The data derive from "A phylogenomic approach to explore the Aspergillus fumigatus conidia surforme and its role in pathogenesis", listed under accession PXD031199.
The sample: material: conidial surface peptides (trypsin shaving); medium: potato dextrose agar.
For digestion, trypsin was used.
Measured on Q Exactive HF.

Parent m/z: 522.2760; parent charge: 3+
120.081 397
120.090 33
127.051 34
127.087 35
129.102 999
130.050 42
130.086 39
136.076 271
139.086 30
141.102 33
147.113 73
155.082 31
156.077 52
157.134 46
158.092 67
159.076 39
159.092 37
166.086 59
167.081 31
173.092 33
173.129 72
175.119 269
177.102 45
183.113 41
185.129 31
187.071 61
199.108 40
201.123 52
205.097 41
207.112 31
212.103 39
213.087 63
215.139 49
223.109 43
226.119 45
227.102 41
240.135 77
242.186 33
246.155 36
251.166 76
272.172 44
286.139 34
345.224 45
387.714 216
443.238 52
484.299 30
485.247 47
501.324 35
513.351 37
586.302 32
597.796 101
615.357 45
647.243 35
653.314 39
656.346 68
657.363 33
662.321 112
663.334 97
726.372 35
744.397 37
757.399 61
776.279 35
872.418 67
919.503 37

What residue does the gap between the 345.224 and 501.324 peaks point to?
Observed difference: 156.100. Matching residue: arginine (R). Residue mass: 156.101.

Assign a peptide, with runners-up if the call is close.
IKEGFTDTGDRVAR
How sure: firm, 99%

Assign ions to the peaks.
m/z 120.081: imm F
m/z 158.092: y1-NH3
m/z 175.119: y1
m/z 242.186: b2
m/z 246.155: y2
m/z 251.166: y4(2+)
m/z 345.224: y3
m/z 387.714: y7(2+)
m/z 484.299: y4-NH3
m/z 501.324: y4
m/z 597.796: y11(2+)
m/z 653.314: y12-H2O(2+)
m/z 656.346: y6-NH3
m/z 662.321: y12(2+)
m/z 757.399: y7-NH3
m/z 872.418: y8-NH3